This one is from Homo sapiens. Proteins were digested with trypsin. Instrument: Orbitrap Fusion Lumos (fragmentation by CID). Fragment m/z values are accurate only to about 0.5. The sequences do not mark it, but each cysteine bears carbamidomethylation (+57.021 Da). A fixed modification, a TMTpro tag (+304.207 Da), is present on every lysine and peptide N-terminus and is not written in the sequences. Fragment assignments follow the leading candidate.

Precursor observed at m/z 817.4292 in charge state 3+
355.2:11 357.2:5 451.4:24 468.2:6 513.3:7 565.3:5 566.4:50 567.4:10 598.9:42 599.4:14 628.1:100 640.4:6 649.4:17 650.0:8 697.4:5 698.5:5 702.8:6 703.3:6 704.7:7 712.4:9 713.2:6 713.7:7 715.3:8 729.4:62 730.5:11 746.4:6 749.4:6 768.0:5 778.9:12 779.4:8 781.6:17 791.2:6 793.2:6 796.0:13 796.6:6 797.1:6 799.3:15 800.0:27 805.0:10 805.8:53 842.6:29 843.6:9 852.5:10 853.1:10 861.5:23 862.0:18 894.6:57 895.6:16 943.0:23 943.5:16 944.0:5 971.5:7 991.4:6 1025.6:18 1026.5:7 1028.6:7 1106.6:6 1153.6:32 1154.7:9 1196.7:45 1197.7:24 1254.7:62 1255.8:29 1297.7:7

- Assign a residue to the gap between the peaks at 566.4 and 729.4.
  The interval measures 163.0 and matches tyrosine (Y), residue mass 163.1.

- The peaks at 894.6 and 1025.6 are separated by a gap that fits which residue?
  The separation is 131.0, consistent with methionine (M) at residue mass 131.0.

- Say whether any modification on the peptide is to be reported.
  No, there is none to report.

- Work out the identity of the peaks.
  451.4,y1
566.4,y2
729.4,y3
842.6,y4
971.5,y5
1028.6,y6
1196.7,y8
598.9,y8²⁺
1297.7,y9
649.4,y9²⁺
778.9,y11²⁺
781.6,b4
894.6,b5
1025.6,b6
1153.6,b7
1254.7,b8
628.1,b8²⁺
805.0,b12²⁺
861.5,b13²⁺
943.0,b14²⁺
640.4,y9-H2O²⁺
796.0,b12-H2O²⁺
852.5,b13-H2O²⁺
567.4,y2+i
730.5,y3+i
843.6,y4+i
895.6,b5+i
1026.5,b6+i
1154.7,b7+i
1197.7,y8+i
1255.8,b8+i

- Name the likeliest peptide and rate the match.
  1. EEFAIMQTPAGELYDK (prob. 0.99)

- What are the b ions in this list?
  b4, b5, b6, b7, b8, b12, b13 and b14.